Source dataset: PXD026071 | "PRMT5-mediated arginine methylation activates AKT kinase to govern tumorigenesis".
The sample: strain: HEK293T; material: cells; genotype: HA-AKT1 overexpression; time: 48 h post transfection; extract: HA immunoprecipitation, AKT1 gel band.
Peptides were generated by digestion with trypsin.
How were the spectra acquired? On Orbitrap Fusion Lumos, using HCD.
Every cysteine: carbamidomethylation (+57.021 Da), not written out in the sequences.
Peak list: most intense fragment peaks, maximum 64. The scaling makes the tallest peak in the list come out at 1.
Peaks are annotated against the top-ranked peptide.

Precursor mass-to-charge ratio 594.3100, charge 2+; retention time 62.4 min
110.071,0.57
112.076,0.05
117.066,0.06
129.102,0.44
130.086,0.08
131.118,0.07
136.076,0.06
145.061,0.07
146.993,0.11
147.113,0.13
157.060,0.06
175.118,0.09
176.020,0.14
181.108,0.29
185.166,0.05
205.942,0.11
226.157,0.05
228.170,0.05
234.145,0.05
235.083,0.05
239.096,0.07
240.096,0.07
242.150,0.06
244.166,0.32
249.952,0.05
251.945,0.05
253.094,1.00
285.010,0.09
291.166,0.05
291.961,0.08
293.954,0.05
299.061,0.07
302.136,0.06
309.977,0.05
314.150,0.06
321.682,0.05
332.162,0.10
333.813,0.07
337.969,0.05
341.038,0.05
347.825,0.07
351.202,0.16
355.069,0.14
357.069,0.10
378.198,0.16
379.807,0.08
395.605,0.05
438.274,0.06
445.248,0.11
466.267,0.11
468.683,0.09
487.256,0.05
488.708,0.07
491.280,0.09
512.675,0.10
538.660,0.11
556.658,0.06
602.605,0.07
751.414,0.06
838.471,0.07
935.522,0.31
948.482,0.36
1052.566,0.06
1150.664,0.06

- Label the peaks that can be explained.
  110.071  immonium H
129.102  y1-H2O+
130.086  y1-NH3+
147.113  y1+
234.145  y2+
235.083  b2-H2O+
253.094  b2+
291.166  y3+
314.150  int. PSF-H2O
332.162  int. PSF
378.198  y4+
445.248  int. PSFL
491.280  y5+
838.471  y8+
935.522  y9+

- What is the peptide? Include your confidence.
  {"HDPSFLLSGSK": "secure, 99%"}

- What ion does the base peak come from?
  m/z 253.094 is identified as b2+, representing the first 2 residues (HD), charge 1+.

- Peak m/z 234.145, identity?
  m/z 234.145, ion y2+, the last 2 residues (SK), charge 1+.